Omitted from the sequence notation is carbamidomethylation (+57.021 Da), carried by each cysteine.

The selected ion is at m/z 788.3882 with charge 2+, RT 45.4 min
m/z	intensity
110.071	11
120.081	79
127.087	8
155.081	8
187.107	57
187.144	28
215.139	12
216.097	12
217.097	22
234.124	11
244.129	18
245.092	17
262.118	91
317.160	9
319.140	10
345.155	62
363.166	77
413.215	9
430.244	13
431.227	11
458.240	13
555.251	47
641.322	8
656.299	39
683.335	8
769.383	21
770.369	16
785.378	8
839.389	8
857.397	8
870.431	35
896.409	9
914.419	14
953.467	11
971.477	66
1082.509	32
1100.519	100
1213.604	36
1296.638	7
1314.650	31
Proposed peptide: FNTIETTLTHSSGPA (99%)
Mods: none
Formula: C68H106N18O25
Calculated mass: 1574.7577 Da
Matched intensity: 86%
Cleavages seen: 10 of 14
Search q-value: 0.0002
Peaks accounted for: 110.071 H immonium | 120.081 F immonium | 127.087 int(GP-CO) | 155.081 int(GP) | 187.107 y2 | 187.144 int(TI-CO) | 215.139 int(TI) | 216.097 int(NT) | 234.124 a2 | 244.129 y3 | 245.092 b2-NH3 | 262.118 b2 | 345.155 b3-H2O | 363.166 b3 | 458.240 b4-H2O | 555.251 y6 | 656.299 y7 | 769.383 y8 | 870.431 y9 | 953.467 y10-H2O | 971.477 y10 | 1082.509 y11-H2O | 1100.519 y11 | 1213.604 y12 | 1296.638 y13-H2O | 1314.650 y13

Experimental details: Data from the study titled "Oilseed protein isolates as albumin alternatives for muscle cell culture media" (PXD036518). The proteins had been digested by trypsin. Instrument used: Orbitrap Exploris 480. Fragmentation used: HCD.